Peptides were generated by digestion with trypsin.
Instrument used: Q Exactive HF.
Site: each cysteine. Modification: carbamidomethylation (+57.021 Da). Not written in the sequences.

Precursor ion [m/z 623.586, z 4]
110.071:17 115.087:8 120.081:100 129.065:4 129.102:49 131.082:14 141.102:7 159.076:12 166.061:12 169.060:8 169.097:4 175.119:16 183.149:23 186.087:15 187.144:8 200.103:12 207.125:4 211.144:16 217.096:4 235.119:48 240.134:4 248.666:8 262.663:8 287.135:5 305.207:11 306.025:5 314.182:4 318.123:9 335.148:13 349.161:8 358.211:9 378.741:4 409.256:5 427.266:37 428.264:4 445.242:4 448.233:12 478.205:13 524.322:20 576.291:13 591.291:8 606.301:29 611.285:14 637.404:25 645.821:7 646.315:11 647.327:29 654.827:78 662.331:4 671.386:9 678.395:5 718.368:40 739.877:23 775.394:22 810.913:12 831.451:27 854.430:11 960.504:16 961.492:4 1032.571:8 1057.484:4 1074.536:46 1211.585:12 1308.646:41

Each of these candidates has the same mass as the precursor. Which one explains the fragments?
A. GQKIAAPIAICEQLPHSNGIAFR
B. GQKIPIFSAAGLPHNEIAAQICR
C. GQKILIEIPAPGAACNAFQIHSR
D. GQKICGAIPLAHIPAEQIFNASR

Selected: B, GQKIPIFSAAGLPHNEIAAQICR. Matched ions (b and y): 4 for A, 22 for B, 4 for C and 4 for D.

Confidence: 0.99
Fragment annotation: imm H 110.071, imm F 120.081, internal AG 129.065, internal SA-CO 131.082, internal SA 159.076, b2-NH3 169.060, y1 175.119, internal IP-CO 183.149, b2 186.087, internal AQ 200.103, internal PH-CO 207.125, internal IP 211.144, internal PH 235.119, b5++ 262.663, internal SAAG 287.135, b3 314.182, y2-NH3 318.123, y2 335.148, internal PHN 349.161, internal PIF 358.211, b4-H2O 409.256, b4 427.266, internal PIFS 445.242, y3 448.233, internal PHNE 478.205, b5 524.322, y4 576.291, internal PHNEI 591.291, y10++ 606.301, b6 637.404, y11-H2O++ 645.821, y11-NH3++ 646.315, y5 647.327, y11++ 654.827, y6 718.368, y13++ 739.877, y14++ 775.394, y15++ 810.913, y7 831.451, y16++ 854.430, y9 1074.536, y10 1211.585, y11 1308.646